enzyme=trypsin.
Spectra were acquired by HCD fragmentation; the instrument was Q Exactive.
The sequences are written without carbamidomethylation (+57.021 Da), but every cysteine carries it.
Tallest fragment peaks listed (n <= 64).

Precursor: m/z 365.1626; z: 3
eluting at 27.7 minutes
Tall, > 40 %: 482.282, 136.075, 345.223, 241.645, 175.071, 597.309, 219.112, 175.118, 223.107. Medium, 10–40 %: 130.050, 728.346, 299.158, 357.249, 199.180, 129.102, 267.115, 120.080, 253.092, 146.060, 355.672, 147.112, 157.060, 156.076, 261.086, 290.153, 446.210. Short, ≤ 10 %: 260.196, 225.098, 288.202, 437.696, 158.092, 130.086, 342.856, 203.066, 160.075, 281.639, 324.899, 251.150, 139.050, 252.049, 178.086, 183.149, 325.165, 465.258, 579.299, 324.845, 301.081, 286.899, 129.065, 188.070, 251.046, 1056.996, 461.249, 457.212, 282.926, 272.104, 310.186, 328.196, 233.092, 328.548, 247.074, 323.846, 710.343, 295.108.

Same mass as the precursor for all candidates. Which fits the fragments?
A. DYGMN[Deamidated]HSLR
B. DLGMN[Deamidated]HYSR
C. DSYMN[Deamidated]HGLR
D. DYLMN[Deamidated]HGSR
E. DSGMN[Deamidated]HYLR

C (DSYMN[Deamidated]HGLR). Totals of matched b and y ions: 2 for A, 2 for B, 10 for C, 1 for D and 4 for E.

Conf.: 0.99
Peak labels:
175.12 → y1 +R
288.20 → y2 +L
345.22 → y3 +G
482.28 → y4 +H
241.65 → y4++
597.31 → y5 +N[Deamidated]
299.16 → y5++
728.35 → y6 +M
446.21 → y7++ +Y
203.07 → b2 +DS
158.09 → y1-NH3
328.20 → y3-NH3
465.26 → y4-NH3
437.70 → y7-NH3++
175.07 → a2
225.10 → internal N[Deamidated]H-CO
247.07 → internal MN[Deamidated]
253.09 → internal N[Deamidated]H
267.12 → internal YM-CO
295.11 → internal YM
136.08 → imm(Y)